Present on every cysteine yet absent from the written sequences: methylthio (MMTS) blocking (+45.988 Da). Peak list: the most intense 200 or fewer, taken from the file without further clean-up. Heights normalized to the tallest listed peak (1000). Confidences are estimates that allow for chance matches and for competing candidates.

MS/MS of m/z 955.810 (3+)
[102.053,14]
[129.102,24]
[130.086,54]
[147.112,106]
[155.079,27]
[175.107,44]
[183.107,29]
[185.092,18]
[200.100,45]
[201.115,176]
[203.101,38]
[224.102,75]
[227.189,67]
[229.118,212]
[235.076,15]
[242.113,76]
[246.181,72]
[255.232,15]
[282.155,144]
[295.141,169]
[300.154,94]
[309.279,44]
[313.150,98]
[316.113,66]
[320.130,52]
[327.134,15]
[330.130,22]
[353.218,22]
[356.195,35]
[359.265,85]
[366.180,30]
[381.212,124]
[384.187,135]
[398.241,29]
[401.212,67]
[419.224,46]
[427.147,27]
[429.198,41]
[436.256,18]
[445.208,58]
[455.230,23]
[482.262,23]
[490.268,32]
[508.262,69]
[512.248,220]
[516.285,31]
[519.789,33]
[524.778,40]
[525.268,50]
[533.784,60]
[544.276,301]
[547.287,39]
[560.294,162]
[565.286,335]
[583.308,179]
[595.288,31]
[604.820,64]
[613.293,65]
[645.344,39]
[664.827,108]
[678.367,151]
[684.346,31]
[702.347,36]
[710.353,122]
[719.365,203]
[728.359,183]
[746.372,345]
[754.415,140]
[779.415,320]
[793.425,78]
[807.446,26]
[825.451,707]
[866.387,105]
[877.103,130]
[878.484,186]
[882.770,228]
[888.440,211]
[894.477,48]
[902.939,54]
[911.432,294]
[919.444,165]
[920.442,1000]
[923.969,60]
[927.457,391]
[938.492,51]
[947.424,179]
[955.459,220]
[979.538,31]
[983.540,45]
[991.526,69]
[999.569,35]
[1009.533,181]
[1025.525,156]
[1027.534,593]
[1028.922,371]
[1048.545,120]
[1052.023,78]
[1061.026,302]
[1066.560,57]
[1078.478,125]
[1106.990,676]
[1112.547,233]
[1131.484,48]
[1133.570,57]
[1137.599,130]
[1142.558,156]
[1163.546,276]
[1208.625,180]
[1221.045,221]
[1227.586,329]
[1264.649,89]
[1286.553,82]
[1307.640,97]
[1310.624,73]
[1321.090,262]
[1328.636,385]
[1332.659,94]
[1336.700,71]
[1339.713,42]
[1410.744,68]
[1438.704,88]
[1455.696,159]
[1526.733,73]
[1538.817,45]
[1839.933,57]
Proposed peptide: TTPPSVYPLAPGSAAQTNSM(ox)VTLGCLVK (confidence 99%)
Elemental formula: C124H205N31O40S3; Monoisotopic mass: 2864.4122 Da; Intensity explained: 35%; Backbone bonds with an ion: 17 of 27; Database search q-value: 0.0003; Neutral mass: 2864.408 Da; Residues whose order the peaks leave open: P4-V6, P8-A10, P11-A14, Q16-N18
Explained peaks: b10 (1027.534) | b7 (746.372) | y5 (565.286) | y7 (779.415) | PPSVY internal (544.276) | y18-NH3^2+ (911.432) | y10 (1112.547) | PGSAAQ internal (512.248) | y26^3+ (888.440) | y8 (878.484) | y13^2+ (728.359) | b10-H2O (1009.533) | b6 (583.308) | y13 (1455.696) | y9 (1025.525) | y6 (678.367) | PGSAA internal (384.187) | y7-H2O^2+ (381.212) | y10-CH4SO (1048.545) | y1 (147.112) | APGS internal (313.150) | b3 (300.154) | y3 (359.265) | y21-NH3^2+ (1052.023) | PGS internal (242.113) | PGS-H2O internal (224.102) | y12-NH3 (1310.624) | y14 (1526.733) | y2 (246.181) | y4 (508.262) | b15 (1410.744) | y1-NH3 (130.086) | b9-H2O (938.492) | a2 (175.107) | b2 (203.101) | y1-H2O (129.102) | b2-H2O (185.092) | PLAPG internal (436.256)

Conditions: Peptides were generated by digestion with trypsin. For these measurements the instrument was LTQ Orbitrap Elite.